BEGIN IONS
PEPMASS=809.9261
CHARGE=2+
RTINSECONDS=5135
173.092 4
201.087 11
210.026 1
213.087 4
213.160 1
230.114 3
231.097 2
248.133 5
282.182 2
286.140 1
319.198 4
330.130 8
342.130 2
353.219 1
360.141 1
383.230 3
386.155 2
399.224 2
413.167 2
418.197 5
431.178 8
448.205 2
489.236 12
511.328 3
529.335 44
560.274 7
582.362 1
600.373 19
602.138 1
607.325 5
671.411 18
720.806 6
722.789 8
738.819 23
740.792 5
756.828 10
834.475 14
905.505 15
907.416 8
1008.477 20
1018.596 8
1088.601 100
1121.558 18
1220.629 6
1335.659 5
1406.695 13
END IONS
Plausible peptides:
  IVADVITGNEPSTFR | 99%
Chemical formula: C71H115N19O24
Theoretical neutral mass: 1617.8362 Da
Precursor mass error: +0.9 ppm
Bonds covered: 6 of 14
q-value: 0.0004
Ions assigned: {"213.160": "b2", "399.224": "b4", "607.325": "y5", "1008.477": "y9", "1121.558": "y10", "1220.629": "y11", "1335.659": "y12", "1406.695": "y13"}

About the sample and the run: Sample species: Chlamydomonas reinhardtii. Conditions of this sample: material: isolated lipid droplets; treatment: nitrogen starvation; genotype: wild type. The peptides result from digestion with trypsin. Mass spectrometer used: Q Exactive HF.